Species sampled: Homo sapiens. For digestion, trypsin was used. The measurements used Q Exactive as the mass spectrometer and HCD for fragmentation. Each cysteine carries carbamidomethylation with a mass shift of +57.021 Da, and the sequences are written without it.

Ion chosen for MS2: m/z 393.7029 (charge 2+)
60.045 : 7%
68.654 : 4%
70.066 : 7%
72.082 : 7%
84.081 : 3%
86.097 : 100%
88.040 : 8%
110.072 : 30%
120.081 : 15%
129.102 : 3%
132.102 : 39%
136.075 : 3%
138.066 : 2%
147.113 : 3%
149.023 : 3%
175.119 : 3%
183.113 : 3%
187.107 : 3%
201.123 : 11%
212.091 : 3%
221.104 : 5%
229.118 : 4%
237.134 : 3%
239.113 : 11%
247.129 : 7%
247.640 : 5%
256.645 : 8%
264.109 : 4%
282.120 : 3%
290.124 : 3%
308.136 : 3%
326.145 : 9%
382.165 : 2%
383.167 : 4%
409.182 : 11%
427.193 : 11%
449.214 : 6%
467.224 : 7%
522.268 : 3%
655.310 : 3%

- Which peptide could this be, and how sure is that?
  STHTLDL (probable, 95%)

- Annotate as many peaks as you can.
  60.045 a1, 86.097 immonium L/I, 88.040 immonium D, 110.072 immonium H, 132.102 y1, 221.104 internal TH-H2O, 229.118 y2-H2O, 239.113 internal TH, 247.129 y2, 308.136 b3-H2O, 326.145 b3, 409.182 b4-H2O, 427.193 b4, 467.224 internal HTLD, 522.268 b5-H2O, 655.310 b6

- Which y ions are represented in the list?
  y1 and y2.

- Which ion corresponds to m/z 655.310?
  The ion at m/z 655.310 is b6, corresponding to the first 6 residues (STHTLD), charge 1+.

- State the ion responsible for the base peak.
  You are looking at immonium L/I at m/z 86.097, which corresponds to the immonium ion of leucine or isoleucine.

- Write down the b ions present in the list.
  b3, b4 and b6.